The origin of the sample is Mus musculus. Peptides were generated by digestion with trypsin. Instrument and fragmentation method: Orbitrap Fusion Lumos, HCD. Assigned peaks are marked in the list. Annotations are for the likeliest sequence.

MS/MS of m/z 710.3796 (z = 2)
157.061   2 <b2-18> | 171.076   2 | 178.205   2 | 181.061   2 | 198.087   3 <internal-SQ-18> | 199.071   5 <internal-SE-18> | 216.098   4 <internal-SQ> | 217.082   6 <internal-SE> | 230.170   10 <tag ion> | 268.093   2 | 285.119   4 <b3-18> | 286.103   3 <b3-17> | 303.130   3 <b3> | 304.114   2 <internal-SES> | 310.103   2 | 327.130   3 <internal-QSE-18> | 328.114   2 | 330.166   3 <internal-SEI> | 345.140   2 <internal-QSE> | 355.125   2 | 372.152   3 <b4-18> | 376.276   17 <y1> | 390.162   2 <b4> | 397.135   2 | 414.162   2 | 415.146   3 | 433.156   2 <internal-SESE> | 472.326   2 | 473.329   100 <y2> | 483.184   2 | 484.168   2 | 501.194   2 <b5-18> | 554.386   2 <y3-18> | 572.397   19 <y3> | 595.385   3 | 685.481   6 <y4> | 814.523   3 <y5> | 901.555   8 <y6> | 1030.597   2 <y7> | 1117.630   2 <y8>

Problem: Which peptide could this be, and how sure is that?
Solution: SSQSESEIVPK[TMT6plex]
How sure: probable, 95%

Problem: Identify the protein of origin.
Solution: HBS1-like protein (Hbs1l, Q69ZS7), residues 147 to 157.